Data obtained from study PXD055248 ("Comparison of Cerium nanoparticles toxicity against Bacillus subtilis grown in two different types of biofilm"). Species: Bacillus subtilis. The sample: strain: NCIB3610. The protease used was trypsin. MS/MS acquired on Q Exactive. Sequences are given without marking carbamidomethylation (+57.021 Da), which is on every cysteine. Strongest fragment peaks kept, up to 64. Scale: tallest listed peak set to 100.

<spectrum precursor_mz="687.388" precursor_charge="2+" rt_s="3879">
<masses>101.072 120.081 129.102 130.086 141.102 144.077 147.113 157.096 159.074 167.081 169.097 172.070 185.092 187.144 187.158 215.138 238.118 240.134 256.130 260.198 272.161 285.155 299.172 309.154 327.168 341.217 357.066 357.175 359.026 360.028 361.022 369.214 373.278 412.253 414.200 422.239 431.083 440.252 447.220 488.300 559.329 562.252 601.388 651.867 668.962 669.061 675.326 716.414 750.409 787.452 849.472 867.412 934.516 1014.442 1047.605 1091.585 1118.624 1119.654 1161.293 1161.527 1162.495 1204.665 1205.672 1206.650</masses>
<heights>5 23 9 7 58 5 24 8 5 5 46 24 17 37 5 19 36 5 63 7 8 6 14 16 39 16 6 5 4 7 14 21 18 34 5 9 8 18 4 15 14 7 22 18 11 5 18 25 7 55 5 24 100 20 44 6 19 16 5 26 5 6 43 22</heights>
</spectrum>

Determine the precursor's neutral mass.
Applying (m/z − 1.00728) × 2 yields 1372.761 Da.

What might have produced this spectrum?
APSALFADLDLLK
Conf.: secure, 99%

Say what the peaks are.
120.081 (imm(F)), 129.102 (y1-H2O), 130.086 (y1-NH3), 141.102 (a2), 147.113 (y1), 157.096 (int PS-CO), 159.074 (int SA), 167.081 (int PS-H2O), 169.097 (b2), 185.092 (int PS), 238.118 (b3-H2O), 256.130 (b3), 260.198 (y2), 272.161 (int SAL), 299.172 (a4), 309.154 (b4-H2O), 327.168 (b4), 369.214 (int PSAL), 373.278 (y3), 412.253 (a5), 422.239 (b5-H2O), 440.252 (b5), 447.220 (int LFAD), 488.300 (y4), 601.388 (y5), 651.867 (y12^2), 716.414 (y6), 787.452 (y7), 934.516 (y8), 1047.605 (y9), 1118.624 (y10), 1205.672 (y11)

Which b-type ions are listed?
b2, b3, b4 and b5.

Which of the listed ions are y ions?
y1, y2, y3, y4, y5, y6, y7, y8, y9, y10, y11 and y12.

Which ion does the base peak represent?
m/z 934.516: y8, the last 8 residues (FADLDLLK), charge 1+.